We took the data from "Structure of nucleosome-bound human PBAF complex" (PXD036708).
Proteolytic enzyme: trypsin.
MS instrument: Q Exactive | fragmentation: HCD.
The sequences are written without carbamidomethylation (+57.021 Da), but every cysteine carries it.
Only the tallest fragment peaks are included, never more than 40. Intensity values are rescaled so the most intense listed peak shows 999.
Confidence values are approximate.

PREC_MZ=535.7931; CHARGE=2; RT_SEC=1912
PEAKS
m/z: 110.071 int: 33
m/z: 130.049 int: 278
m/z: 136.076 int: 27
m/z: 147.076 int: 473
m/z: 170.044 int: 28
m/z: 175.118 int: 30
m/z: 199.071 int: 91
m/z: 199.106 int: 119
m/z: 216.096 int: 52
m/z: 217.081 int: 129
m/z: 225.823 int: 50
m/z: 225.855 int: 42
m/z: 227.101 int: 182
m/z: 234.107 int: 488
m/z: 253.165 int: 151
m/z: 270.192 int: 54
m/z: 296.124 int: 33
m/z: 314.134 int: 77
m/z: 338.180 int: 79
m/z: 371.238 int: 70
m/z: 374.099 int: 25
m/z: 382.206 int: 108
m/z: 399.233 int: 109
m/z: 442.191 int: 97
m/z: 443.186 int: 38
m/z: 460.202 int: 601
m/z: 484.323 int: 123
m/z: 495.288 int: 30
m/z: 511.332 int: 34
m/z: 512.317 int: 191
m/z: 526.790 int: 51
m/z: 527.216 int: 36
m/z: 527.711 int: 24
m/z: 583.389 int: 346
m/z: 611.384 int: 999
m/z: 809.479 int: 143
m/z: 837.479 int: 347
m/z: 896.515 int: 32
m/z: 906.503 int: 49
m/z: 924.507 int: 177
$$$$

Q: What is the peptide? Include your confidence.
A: IRELVPESQ (firm, 99%)

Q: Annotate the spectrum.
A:
| m/z | ion |
|---|---|
| 147.076 | y1 |
| 234.107 | y2 |
| 460.202 | y4 |
| 270.192 | b2 |
| 399.233 | b3 |
| 512.317 | b4 |
| 611.384 | b5 |
| 837.479 | b7 |
| 924.507 | b8 |
| 130.049 | y1-NH3 |
| 216.096 | y2-H2O |
| 217.081 | y2-NH3 |
| 442.191 | y4-H2O |
| 253.165 | b2-NH3 |
| 382.206 | b3-NH3 |
| 495.288 | b4-NH3 |
| 906.503 | b8-H2O |
| 371.238 | a3 |
| 484.323 | a4 |
| 583.389 | a5 |
| 809.479 | a7 |
| 896.515 | a8 |
| 526.790 | parent-H2O^2+ |
| 199.106 | internal-PE-CO |
| 227.101 | internal-PE |
| 296.124 | internal-PES-H2O |
| 314.134 | internal-PES |